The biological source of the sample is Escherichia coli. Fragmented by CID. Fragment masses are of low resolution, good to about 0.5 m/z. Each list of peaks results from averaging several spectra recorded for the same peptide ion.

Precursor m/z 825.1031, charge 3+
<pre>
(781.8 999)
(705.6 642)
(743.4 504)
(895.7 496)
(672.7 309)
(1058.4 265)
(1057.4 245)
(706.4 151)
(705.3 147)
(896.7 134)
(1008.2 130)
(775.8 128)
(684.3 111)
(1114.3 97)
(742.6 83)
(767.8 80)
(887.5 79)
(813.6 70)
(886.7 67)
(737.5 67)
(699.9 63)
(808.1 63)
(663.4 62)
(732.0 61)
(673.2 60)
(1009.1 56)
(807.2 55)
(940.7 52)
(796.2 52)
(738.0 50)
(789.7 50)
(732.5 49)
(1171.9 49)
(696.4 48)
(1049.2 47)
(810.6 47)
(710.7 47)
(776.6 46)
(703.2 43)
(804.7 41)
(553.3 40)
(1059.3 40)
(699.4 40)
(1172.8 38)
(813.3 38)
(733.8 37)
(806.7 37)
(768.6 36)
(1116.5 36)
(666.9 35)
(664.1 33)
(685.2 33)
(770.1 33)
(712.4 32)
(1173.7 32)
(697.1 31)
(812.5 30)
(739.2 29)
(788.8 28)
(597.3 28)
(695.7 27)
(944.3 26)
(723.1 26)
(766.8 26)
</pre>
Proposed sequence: KLKVYAGNEHNHAAQQPQVLDI
How sure: near certain
Formula: C109H173N33O33; Theoretical neutral mass: 2472.2874 Da; Share of listed intensity explained: 55%; Bond coverage: 6 of 21; Residues whose order the peaks leave open: K1-Q15, P17-Q18
Fragment annotation: b21(3+) 781.8; b19(3+) 705.6; b20(3+) or b7-NH3 743.4; b16(2+) 895.7; b18(3+) 672.7; b19(2+) 1057.4; b18(2+) 1008.2; y6 684.3; b20(2+) 1114.3; b7-H2O 742.6; y6 13C 685.2; y7 812.5